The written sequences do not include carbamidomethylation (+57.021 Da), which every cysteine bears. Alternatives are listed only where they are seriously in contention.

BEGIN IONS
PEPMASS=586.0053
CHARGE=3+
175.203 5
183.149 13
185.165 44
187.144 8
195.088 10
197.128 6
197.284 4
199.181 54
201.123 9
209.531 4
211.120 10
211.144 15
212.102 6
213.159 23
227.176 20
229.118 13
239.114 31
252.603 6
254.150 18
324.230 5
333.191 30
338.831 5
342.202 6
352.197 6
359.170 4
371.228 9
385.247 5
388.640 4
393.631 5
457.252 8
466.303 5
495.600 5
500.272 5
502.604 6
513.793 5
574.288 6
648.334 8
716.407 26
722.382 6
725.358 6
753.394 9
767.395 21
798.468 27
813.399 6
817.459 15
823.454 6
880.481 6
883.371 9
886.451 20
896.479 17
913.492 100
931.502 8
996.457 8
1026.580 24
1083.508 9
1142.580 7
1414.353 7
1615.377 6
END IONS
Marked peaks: y_2 at 333.191, y_6 at 716.407, y_7 at 817.459, y_8 at 931.502, b_2 at 213.159, b_4 at 371.228, y_8-H2O at 913.492, y_8-H2O^2+ at 457.252, y_9-H2O at 1026.580, y_9-H2O^2+ at 513.793, y_10-NH3 at 1142.580, b_5-H2O at 466.303, a_2 at 185.165, internal LID at 342.202
What it could be:
  VIASLIDLNTGNVLWK (90%)
Modified residues: none | Elemental formula: C81H134N20O23 | Matched intensity: 40% | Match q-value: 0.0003 | Observed mass: 1754.994 Da | Residues whose order the peaks leave open: V1-I2, A3-S4, L5-L8, G11-L14, W15-K16

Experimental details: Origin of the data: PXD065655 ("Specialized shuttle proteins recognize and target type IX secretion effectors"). The sample material stems from Flavobacterium johnsoniae. Protease used: trypsin. Measured on Q Exactive Plus. These are deconvoluted peaks, so an ion of higher charge, the precursor included, can appear at its 1+ m/z.